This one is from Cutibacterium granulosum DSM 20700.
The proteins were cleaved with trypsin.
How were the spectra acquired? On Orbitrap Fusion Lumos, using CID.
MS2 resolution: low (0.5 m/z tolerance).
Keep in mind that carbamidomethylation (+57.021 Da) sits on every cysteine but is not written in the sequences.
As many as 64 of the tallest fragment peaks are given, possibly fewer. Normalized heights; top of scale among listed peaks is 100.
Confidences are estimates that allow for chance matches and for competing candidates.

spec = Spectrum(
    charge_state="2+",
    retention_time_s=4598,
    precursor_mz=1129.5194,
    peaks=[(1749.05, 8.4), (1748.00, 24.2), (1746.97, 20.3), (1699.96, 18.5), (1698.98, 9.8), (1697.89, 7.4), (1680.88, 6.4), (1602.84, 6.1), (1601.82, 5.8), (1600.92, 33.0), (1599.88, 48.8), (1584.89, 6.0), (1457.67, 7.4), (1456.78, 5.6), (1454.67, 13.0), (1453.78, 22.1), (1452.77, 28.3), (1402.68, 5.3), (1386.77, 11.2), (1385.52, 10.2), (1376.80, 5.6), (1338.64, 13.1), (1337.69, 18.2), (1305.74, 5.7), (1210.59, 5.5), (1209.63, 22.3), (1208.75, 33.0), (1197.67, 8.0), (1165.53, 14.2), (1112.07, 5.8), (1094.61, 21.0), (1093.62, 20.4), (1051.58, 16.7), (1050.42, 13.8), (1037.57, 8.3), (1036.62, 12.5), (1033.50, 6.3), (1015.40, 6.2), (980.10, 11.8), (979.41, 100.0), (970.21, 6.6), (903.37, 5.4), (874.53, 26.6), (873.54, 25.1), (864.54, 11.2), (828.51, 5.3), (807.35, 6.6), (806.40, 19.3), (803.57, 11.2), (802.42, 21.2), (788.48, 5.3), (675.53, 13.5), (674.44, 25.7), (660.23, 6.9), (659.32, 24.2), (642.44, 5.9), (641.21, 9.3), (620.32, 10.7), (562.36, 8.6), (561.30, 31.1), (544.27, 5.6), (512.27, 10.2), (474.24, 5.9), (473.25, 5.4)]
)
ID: DGEPLFFDEN[+0.9840]GYAQLSDLAR (confidence 0.98)
PTMs: deamidation on N10
Elemental formula: C100H144N24O36
Monoisotopic mass: 2257.0175 Da
Mass error: +3.0 ppm
Bonds covered: 13 of 19
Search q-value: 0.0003
Measured neutral mass: 2257.024 Da
Residues whose order the peaks leave open: D1-E3, P4-L5, D17-R20
Peak identities: y4 474.24; b5 512.27; y5-NH3 544.27; y5 561.30; y5 isotope 562.36; b6-H2O 641.21; b6 659.32; b6 isotope 660.23; y6 674.44; y6 isotope 675.53; b7-H2O 788.48; y7 802.42; y7 isotope 803.57; b7 806.40; b7 isotope 807.35; y8 873.54; b8-H2O 903.37; y17-H2O^2+ 970.21; y17^2+ 979.41; b9-NH3 1033.50; y9 1036.62; y9 isotope 1037.57; b9 1050.42; y10 1093.62; b10 1165.53; y11 1208.75; y11 isotope 1209.63; y12 1337.69; y12 isotope 1338.64; b12 1385.52; y13 1452.77; y13 isotope 1453.78; b13 1456.78; b14 1584.89; y14 1599.88; y14 isotope 1600.92; b15-NH3 1680.88; b15 1697.89; y15 1746.97; y15 isotope 1748.00